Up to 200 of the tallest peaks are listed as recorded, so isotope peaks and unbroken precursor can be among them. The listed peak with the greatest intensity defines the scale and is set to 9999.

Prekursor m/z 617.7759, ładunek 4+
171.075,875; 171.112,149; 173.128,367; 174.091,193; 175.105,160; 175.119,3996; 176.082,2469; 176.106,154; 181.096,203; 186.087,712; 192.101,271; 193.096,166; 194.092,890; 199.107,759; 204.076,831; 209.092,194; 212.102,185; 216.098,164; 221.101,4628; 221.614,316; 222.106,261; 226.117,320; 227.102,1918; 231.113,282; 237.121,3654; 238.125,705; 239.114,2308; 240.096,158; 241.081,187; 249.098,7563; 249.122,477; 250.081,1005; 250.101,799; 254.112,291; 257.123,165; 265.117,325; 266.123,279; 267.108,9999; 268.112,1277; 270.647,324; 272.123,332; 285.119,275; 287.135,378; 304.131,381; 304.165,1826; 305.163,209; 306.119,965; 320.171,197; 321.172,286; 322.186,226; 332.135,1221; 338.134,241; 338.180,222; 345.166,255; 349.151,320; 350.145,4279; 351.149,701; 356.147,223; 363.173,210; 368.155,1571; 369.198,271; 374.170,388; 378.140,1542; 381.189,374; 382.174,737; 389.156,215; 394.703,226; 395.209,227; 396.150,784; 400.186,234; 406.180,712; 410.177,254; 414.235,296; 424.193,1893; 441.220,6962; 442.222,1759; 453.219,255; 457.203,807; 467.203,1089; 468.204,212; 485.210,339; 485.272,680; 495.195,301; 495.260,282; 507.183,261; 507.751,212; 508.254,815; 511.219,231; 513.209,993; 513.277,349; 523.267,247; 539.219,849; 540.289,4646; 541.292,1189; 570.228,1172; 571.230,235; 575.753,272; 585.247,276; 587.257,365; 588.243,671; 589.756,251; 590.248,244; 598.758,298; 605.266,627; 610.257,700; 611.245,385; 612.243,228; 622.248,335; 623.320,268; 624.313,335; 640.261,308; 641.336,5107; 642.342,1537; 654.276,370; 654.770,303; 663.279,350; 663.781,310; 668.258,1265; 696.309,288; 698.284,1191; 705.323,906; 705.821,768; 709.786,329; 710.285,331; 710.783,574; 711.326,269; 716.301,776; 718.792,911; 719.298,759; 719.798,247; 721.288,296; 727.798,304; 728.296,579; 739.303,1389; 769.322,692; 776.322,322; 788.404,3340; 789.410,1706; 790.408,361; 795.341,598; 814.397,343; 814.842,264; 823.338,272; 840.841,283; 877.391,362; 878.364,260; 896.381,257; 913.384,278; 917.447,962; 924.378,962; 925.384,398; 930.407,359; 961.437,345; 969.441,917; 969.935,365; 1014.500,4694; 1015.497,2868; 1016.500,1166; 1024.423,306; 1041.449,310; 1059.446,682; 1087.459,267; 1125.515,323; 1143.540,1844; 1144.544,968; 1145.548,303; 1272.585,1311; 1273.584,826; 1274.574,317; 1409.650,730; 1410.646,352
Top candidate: EHTYGQAGSQHEEPEFTVHER (prob. 0.99)
Mods: none
Formula: C105H150N32O38
Matched intensity: 72%
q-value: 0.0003
Residues the ladder does not order: E1-H2, A7-Q10
Assigned peaks: [(267.11, "b2"), (249.10, "b2-H2O"), (441.22, "y3"), (641.34, "y5"), (1014.50, "y8"), (540.29, "y4"), (350.15, "b3-H2O"), (175.12, "y1"), (237.12, "internal-TY-CO"), (788.40, "y6"), (1015.50, "y8 iso1"), (239.11, "a2"), (227.10, "internal-EP"), (424.19, "y3-NH3"), (1143.54, "y9"), (304.17, "y2"), (442.22, "y3 iso1"), (789.41, "y6 iso1"), (368.16, "b3"), (378.14, "internal-HEE-H2O"), (642.34, "y5 iso1"), (1272.59, "y10"), (268.11, "b2 iso1"), (698.28, "b6-H2O"), (541.29, "y4 iso1"), (570.23, "b5-H2O"), (1016.50, "y8 iso2"), (513.21, "b4-H2O"), (1144.54, "y9 iso1"), (917.45, "y7"), (969.44, "y17++"), (718.79, "b13-H2O++"), (705.32, "y11++"), (1273.58, "y10 iso1"), (250.10, "b2-H2O iso1"), (396.15, "internal-HEE"), (716.30, "b6"), (705.82, "y11++ iso1"), (199.11, "internal-EP-CO"), (719.30, "b13-H2O++ iso1"), (1409.65, "y11"), (186.09, "internal-GQ"), (238.13, "internal-TY-CO iso1"), (351.15, "b3-H2O iso1"), (769.32, "b7-H2O"), (1059.45, "b10"), (588.24, "b5"), (249.12, "internal-FT"), (374.17, "internal-PEF"), (287.14, "y2-NH3"), (654.28, "b12-H2O++"), (969.94, "y17++ iso1"), (790.41, "y6 iso2"), (1410.65, "y11 iso1"), (663.28, "b12++"), (624.31, "y5-NH3"), (265.12, "internal-TY"), (270.65, "y4++"), (776.32, "b14++"), (349.15, "internal-YGQ"), (663.78, "b12++ iso1"), (1041.45, "b10-H2O"), (727.80, "b13++"), (1145.55, "y9 iso2"), (598.76, "b11++"), (321.17, "y5++"), (840.84, "b15++"), (231.11, "internal-FT-H2O"), (266.12, "internal-QH"), (913.38, "b9-H2O"), (623.32, "y5-H2O"), (410.18, "internal-GSQH"), (589.76, "b11-H2O++"), (719.80, "b13-H2O++ iso2"), (523.27, "y4-NH3"), (590.25, "b11-NH3++"), (338.13, "internal-EEP-H2O"), (571.23, "b5-H2O iso1"), (394.70, "y6++"), (356.15, "internal-EEP"), (338.18, "internal-TVH"), (507.75, "y8++"), (320.17, "internal-TVH-H2O"), (209.09, "internal-EP-H2O"), (257.12, "internal-GQA"), (216.10, "internal-SQ")]

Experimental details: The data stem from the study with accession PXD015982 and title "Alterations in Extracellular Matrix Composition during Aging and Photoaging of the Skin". Source species: Homo sapiens. Recorded for this sample: material: skin, inner arm (sun-protected). The proteins had been digested by trypsin. Data acquired on LTQ Orbitrap Velos.